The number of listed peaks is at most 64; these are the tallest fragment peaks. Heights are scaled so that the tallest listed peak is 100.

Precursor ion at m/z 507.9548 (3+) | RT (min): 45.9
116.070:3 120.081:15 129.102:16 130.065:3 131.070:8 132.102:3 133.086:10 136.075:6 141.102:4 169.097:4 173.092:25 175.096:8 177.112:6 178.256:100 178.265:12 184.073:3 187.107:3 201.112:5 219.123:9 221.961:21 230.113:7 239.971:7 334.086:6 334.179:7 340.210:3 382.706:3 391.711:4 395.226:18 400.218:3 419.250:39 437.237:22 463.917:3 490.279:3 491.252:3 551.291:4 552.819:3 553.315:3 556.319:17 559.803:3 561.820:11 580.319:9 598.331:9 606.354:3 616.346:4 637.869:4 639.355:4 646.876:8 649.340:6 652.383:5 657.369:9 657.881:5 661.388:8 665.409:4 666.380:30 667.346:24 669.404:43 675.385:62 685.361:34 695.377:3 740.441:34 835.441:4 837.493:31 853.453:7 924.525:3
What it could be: {"EGLRAASPALRLGGPG": "secure"}
Mods: none; Theoretical neutral mass: 1520.8423 Da; Precursor error: +0.2 ppm; Share of listed intensity explained: 56%; Cleavages seen: 8 of 15; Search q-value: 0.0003; Organism: Homo sapiens; Precursor neutral mass: 1520.843 Da; Order not fixed by the main ion series: E1-A6, L12-G13, P15-G16
Fragment assignments:
* 141.102 = int PA-CO
* 169.097 = int PA
* 173.092 = y2
* 230.113 = y3
* 334.179 = b7-H2O++
* 382.706 = b8-H2O++
* 391.711 = b8++
* 400.218 = y5
* 419.250 = y9++
* 552.819 = b11-H2O++
* 556.319 = y6
* 561.820 = b11++
* 580.319 = b6-H2O
* 598.331 = b6
* 637.869 = b13-H2O++
* 646.876 = b13++
* 652.383 = y7-NH3
* 657.369 = a7
* 666.380 = b14-H2O++
* 667.346 = b7-H2O
* 669.404 = y7
* 675.385 = b14++
* 685.361 = b7
* 740.441 = y8
* 835.441 = b9-H2O
* 837.493 = y9
* 853.453 = b9
* 924.525 = y10

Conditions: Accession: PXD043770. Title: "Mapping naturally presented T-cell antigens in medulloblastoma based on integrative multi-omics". This sample is of Homo sapiens origin. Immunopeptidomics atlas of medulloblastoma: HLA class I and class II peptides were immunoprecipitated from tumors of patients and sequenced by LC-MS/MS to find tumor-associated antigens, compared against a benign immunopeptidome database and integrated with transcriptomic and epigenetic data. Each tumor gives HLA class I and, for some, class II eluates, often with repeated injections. Sample details: material: brain tumor tissue; clinical group: medulloblastoma; extract: HLA class II immunoprecipitation (Tü39 and L243). Enzyme field: none; sample not digested. For these measurements the instrument was Orbitrap Fusion Lumos and fragmentation was done by HCD.